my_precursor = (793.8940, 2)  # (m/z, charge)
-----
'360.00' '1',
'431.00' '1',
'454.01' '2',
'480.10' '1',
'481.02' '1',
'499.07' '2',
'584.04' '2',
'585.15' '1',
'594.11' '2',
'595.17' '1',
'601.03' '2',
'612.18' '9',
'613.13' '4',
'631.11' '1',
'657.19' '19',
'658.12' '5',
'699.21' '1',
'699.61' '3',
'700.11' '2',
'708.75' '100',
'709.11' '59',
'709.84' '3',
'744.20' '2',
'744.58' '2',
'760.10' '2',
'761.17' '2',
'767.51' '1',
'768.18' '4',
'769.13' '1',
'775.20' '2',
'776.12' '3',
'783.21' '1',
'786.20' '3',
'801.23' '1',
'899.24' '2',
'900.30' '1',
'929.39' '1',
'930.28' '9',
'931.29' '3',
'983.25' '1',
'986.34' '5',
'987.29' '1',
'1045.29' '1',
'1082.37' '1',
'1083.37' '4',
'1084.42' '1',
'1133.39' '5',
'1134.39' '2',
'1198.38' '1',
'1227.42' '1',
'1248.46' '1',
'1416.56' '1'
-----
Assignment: VAPGEFSLEPAEGAGR
Estimated probability: 0.99
Theoretical neutral mass: 1585.7736 Da | Precursor mass error: -0.1 ppm | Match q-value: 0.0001 | Measured neutral mass: 1585.773 Da
Assigned peaks: y14^2 at 708.75, y7 at 657.19, b9 at 930.28, y11 at 1133.39, y7 13C at 658.12, y10 at 986.34, y8-H2O at 768.18, b9 13C at 931.29, y8 at 786.20, y14-H2O^2 at 699.61, b6 at 601.03, y9 at 899.24, y15^2 at 744.20, y11 13C at 1134.39, y10 13C at 987.29, y9 13C at 900.30, b12 at 1227.42, y4 at 360.00, b8 at 801.23

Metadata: The sample originates from Rhizobium cf. leguminosarum. The sample: material: whole cell lysate; treatment: sulfoquinovose. Proteolysis was carried out with trypsin. Instrument: LTQ Orbitrap Elite; fragmentation: CID. Expect fragment mass errors of up to 0.5 m/z.